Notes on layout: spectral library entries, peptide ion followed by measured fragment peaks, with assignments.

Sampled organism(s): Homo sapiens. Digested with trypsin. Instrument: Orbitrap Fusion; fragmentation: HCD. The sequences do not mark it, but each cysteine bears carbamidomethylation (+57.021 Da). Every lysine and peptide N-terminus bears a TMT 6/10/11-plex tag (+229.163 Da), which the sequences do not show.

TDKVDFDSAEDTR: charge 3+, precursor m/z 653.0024
173.457: 21, 175.119: 11 y1+, 230.170: 25 tag ion, 248.180: 12, 276.166: 100 y2+, 301.207: 5
372.245: 6, 376.275: 10, 446.245: 10 b2+, 473.331: 6, 509.303: 35 b5++, 520.317: 6
576.291: 7, 610.377: 7, 620.328: 6, 621.868: 5, 632.653: 20, 640.351: 26 b7++
647.331: 6 precursor-NH3+++, 675.367: 6, 678.306: 15 y6+, 684.379: 5, 719.383: 6 b9++, 734.378: 6
748.387: 14, 756.378: 6 y11++, 783.907: 8 b10++, 841.421: 87 b11++, 877.453: 5, 878.453: 6
891.426: 5, 891.931: 9, 899.933: 16, 900.433: 34, 940.398: 13 y8+, 990.490: 5
1147.631: 6 b6-NH3+, 1148.628: 9, 1191.584: 6, 1524.710: 7
Confidence: 0.99